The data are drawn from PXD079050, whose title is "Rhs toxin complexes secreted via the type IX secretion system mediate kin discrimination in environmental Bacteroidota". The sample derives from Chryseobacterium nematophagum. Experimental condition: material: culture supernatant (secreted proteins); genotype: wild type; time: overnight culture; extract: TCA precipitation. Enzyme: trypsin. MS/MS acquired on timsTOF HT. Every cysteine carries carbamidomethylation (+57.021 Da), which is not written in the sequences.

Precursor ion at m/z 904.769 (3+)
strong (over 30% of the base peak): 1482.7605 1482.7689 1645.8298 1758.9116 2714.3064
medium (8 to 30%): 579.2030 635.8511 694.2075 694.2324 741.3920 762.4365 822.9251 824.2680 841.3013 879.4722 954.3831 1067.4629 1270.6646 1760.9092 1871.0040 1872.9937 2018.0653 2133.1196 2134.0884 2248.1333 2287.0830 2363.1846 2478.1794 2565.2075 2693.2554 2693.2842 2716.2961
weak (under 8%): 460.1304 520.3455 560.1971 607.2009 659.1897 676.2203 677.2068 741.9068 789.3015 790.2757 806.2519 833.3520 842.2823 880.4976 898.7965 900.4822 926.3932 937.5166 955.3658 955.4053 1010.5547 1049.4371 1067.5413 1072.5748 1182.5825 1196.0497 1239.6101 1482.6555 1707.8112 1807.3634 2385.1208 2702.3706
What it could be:
* FSDNDDFIIYPN(deam)PTTAHQDIFIK (prob. 95%)
PTMs: deamidation on N12
Elemental formula: C125H178N28O40
Theoretical neutral mass: 2711.2755 Da
Intensity explained: 44%
Cleavages seen: 13 of 22
Measured neutral mass: 2711.285 Da
Fragment annotation: y4 (520.3455), y7 (900.4822), y9 (1072.5748), y11 (1270.6646), y11(2+) (635.8511), y13 (1482.7605), y14 (1645.8298), y15 (1758.9116), y18 (2134.0884), y18(2+) (1067.5413), y20 (2363.1846), y21 (2478.1794), y21(2+) (1239.6101), y22 (2565.2075), b5 (579.2030), b6 (694.2324), b7 (841.3013), b8 (954.3831), b9 (1067.4629), b6-H2O (676.2203), b6-NH3 (677.2068), b7-NH3 (824.2680), b9-H2O (1049.4371), a8 (926.3932), internal DNDD (460.1304)